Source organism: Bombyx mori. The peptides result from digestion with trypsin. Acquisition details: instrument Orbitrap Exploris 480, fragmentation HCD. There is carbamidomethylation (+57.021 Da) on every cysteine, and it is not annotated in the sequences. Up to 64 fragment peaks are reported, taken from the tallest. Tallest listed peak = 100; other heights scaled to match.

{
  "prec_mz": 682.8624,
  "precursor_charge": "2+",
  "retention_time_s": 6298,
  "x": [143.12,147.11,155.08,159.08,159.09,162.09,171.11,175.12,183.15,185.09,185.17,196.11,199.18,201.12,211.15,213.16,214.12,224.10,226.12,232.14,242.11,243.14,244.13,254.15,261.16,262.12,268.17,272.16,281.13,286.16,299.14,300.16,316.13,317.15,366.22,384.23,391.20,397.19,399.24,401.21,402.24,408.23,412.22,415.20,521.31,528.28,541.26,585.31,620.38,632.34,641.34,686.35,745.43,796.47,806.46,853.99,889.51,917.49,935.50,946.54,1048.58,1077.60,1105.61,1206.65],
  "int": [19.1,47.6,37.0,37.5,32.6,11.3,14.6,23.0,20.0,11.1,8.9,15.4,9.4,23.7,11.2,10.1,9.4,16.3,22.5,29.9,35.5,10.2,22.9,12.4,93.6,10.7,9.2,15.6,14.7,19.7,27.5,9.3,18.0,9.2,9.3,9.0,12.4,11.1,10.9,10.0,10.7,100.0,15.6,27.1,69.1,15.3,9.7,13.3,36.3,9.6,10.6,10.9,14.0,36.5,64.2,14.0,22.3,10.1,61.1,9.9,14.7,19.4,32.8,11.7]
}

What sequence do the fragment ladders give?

Precursor m/z 682.8624, charge 2+, neutral mass 1363.710 Da.

Series: y; read from: C-terminus; start: water plus a proton (19.018):
y1 147.11: +128.09 = K
y2 261.16: +114.05 = N
y3 408.23: +147.07 = F
y4 521.31: +113.08 = L/I
y5 620.38: +99.07 = V
y6 806.46: +186.08 = W
y7 935.50: +129.04 = E
y8 1048.58: +113.08 = L/I
y9 1105.61: +57.03 = G
y10 1206.65: +101.04 = T
End of the y ladder to MH+: 158.07 = a gap that could be A + S, or G + T

The b series is read from the N-terminus and starts from a proton (1.007):
b2 159.08: +158.07 = a gap that could be A + S, or G + T
b4 317.15: +158.07 = a gap that could be A + S, or G + T

Together the steps give <158.07>TGLEWVLFNK, with each open stretch written as its mass. L stands for leucine or isoleucine, which have the same mass.

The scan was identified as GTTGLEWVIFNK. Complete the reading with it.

GT accounts for the 158.07 gap (calc. 158.069).
The peptide's calculated mass is 1363.714 Da.

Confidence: very high, 99%
Ion assignments: 143.12: int. GL-CO; 147.11: y1; 159.08: b2; 159.09: imm W; 171.11: int. GL; 185.17: int. VI-CO; 213.16: int. VI; 242.11: b3-H2O; 244.13: y2-NH3; 254.15: int. TGL-H2O; 261.16: y2; 262.12: int. FN; 272.16: int. TGL; 286.16: int. WV; 299.14: b4-H2O; 300.16: int. GLE; 316.13: int. EW; 317.15: b4; 391.20: y3-NH3; 397.19: int. EWV-H2O; 399.24: int. WVI; 408.23: y3; 412.22: b5-H2O; 415.20: int. EWV; 521.31: y4; 528.28: int. LEWV; 541.26: b6-H2O; 620.38: y5; 806.46: y6; 917.49: y7-H2O; 935.50: y7; 1048.58: y8; 1105.61: y9; 1206.65: y10